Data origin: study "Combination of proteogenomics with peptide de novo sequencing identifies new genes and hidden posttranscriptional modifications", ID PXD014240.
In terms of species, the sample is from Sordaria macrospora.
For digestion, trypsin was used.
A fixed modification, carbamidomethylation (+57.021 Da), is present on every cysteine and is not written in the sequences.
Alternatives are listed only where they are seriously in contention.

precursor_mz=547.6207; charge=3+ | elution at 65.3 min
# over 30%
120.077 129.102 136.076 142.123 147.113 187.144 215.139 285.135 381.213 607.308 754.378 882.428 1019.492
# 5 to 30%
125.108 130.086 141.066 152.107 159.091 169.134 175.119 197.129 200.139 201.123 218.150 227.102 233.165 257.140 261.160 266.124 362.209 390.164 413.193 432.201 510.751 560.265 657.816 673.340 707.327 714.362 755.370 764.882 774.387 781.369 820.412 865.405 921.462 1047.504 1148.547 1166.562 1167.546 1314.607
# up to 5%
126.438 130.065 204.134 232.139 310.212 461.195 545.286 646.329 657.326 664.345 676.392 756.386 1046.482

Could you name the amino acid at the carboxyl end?
Lysine, symbol K.

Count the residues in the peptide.
A total of 13 residues.

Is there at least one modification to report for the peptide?
None to report.

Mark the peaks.
y1 +K: 147.113
y2 +A: 218.150
y3 +Y: 381.213
y5 +PE: 607.308
y6 +F: 754.378
y7 +Q: 882.428
y8 +H: 1019.492
y9 +F: 1166.562
b2 +LT: 215.139
y1-18: 129.102
y1-17: 130.086
y2-18: 200.139
y2-17: 201.123
y7-17: 865.405
y9-18: 1148.547
b2-18: 197.129
b3-18: 310.212
a2: 187.144
int(PE): 227.102
int(LF-28): 233.165
int(FH-28): 257.140
int(LF): 261.160
int(HQ): 266.124
int(FH): 285.135
int(TLF): 362.209
int(PEY): 390.164
int(FHQ): 413.193
int(FFH): 432.201
int(LFFH): 545.286
int(FFHQ): 560.265
Imm-Y: 136.076

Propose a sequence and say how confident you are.
  LTLFFHQFPEYAK (confidence 0.99)

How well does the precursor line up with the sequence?
We calculate m/z 547.6206, so the error is +0.2 ppm.